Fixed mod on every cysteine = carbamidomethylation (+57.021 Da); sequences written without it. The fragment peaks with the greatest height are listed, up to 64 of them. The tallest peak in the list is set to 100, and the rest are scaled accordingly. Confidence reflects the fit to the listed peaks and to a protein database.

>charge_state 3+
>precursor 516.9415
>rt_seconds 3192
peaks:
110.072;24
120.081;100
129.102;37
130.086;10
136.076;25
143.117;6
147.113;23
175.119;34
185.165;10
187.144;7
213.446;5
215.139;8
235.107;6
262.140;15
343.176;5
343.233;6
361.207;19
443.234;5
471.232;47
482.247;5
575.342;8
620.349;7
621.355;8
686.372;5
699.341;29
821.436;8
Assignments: y1 +K = 147.113; y2 +D = 262.140; y3 +V = 361.207; y5 +TI = 575.342; b3 +RGE = 343.176; b4 +Q = 471.232; b6 +ID = 699.341; y1-H2O = 129.102; y1-NH3 = 130.086; y6-NH3 = 686.372; a4 = 443.234; int. TI-CO = 187.144; int. TI = 215.139; Imm-F = 120.081
Call: RGEQIDFQTIVDK
Chance of being right: 99%
Not ruled out: none found
Mods: none | Mass error: +5.4 ppm | Bonds covered: 7 of 12 | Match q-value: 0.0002

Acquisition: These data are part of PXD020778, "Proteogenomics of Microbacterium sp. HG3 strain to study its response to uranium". Sample organism: Microbacterium sp. Sample details: strain: HG3. Proteolysis was carried out with trypsin. Instrument | Q Exactive HF.